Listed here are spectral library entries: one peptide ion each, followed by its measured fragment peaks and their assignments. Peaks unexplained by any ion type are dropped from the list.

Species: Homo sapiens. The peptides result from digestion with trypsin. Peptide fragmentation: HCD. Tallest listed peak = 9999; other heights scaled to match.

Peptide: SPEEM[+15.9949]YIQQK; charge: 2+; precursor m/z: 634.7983
(101.072,2240) = imm Q
(102.056,2981) = imm E
(129.103,5888) = y1-H2O
(130.087,2832) = y1-NH3
(136.076,2469) = imm Y
(147.114,5864) = y1
(157.098,9999) = a2
(185.093,9086) = b2
(199.109,2044) = internal PE-CO
(227.104,2876) = internal PE
(241.083,920) = internal EE-H2O
(257.127,897) = internal QQ
(257.162,2929) = y2-H2O
(258.146,3764) = y2-NH3
(259.094,893) = internal EE
(275.173,3852) = y2
(296.126,2433) = b3-H2O
(314.136,3525) = b3
(356.147,1572) = internal PEE
(385.221,4006) = y3-H2O
(386.205,4399) = y3-NH3
(403.232,4213) = y3
(415.185,753) = a4
(443.180,2232) = b4
(503.182,981) = internal PEEM[+15.9949]
(516.317,3117) = y4
(559.283,3591) = y9-CH4SO 2+
(572.205,855) = b5-H2O
(582.279,1139) = y9-H2O 2+
(582.772,1352) = y9-NH3 2+
(590.217,1870) = b5
(591.282,9481) = y9 2+
(602.799,2500) = p-CH4SO 2+
(679.381,4096) = y5
(725.289,1044) = a6
(753.279,2389) = b6
(762.419,2301) = y6-CH4SO
(779.333,853) = internal PEEM[+15.9949]YI
(826.418,3117) = y6
(866.364,1996) = b7
(891.462,3303) = y7-CH4SO
(937.450,703) = y7-H2O
(938.440,822) = y7-NH3
(955.460,4965) = y7
(994.426,737) = b8
(1020.504,2800) = y8-CH4SO
(1066.491,1203) = y8-H2O
(1084.504,5541) = y8
Conf.: near certain